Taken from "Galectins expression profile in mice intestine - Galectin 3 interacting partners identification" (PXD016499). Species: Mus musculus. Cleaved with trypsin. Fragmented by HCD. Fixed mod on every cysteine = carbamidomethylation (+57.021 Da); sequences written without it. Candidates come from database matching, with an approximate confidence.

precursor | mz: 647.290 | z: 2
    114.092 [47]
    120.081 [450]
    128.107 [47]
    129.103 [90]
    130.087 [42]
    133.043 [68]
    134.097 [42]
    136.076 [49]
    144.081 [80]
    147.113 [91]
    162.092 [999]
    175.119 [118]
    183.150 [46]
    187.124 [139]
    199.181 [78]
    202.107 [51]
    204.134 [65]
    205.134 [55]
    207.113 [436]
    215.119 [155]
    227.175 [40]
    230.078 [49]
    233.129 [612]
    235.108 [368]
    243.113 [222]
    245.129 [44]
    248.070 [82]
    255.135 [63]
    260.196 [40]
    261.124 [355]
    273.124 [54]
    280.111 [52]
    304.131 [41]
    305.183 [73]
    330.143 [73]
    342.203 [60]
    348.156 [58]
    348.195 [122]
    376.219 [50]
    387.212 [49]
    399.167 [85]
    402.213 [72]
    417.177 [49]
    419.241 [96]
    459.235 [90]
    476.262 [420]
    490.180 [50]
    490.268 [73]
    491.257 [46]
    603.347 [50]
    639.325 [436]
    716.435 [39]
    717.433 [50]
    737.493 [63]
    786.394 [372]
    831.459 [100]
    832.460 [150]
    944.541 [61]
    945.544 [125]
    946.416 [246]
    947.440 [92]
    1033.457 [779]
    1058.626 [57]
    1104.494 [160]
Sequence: [+42.0106]-FASCFYGPFR [fair, 80%]
Peaks accounted for:
120.081  Imm-F
133.043  Imm-C(cam)
136.076  Imm-Y
162.092  a1
175.119  y1
233.129  a2
243.113  b2-H2O
245.129  int. PF
248.070  int. SC
261.124  b2
330.143  b3-H2O
348.156  b3
402.213  y3-NH3
419.241  y3
459.235  y4-NH3
476.262  y4
490.180  b4-H2O
639.325  y5
786.394  y6
946.416  y7
1033.457  y8
1104.494  y9